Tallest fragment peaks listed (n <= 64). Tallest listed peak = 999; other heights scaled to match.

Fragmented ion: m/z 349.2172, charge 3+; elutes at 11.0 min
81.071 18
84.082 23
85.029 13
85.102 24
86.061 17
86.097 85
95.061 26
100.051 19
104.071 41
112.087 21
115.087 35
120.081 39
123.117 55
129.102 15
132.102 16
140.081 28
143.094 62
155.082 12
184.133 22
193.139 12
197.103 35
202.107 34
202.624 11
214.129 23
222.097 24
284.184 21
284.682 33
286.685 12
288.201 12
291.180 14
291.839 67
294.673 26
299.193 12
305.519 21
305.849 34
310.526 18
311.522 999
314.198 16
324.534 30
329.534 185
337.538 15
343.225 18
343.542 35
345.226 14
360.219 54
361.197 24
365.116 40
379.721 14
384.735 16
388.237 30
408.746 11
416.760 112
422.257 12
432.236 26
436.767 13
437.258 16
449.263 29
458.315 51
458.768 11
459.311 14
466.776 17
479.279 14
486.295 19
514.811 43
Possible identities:
* GRFARGLRL | very high, 98%
Elemental formula: C46H80N18O10; Theoretical neutral mass: 1044.6305 Da; Precursor mass error: -0.7 ppm; Matched intensity: 21%; Backbone bonds with an ion: 6 of 8; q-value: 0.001; Source protein: Phospholipase D1 (PLD1, Q13393); Residues: 949-957; Precursor neutral mass: 1044.630 Da; Residues whose order the peaks leave open: G1-R2, G6-L7
Identified fragments:
* 86.097 = imm L/I
* 112.087 = imm R-NH3
* 120.081 = imm F
* 132.102 = y1
* 197.103 = b2-NH3
* 214.129 = b2
* 288.201 = y2
* 294.673 = b5^2+
* 299.193 = y5-NH3^2+
* 343.225 = y6^2+
* 343.542 = prec-NH3^3+
* 361.197 = b3
* 379.721 = b7^2+
* 416.760 = y7^2+
* 432.236 = b4
* 449.263 = b8-NH3^2+
* 458.315 = y4
* 486.295 = y8-NH3^2+

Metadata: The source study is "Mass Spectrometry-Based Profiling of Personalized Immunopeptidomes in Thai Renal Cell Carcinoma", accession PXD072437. Biological source: Homo sapiens. Immunopeptidomes of renal cell carcinoma tumours from 13 patients were profiled to find tumour-specific HLA class I ligands and neoantigens. Patient exome sequencing gave personalised protein databases. Peptides were identified by database search and de novo sequencing, and each tumour's peptides were fractionated and run as a fraction series. Sample conditions: material: kidney tumour tissue; clinical group: renal cell carcinoma; extract: HLA class I immunopeptides (W6/32 immunoprecipitation); fraction: 3. Which protease was used? None; the peptides were measured undigested. What were the spectra measured on? Q Exactive HF.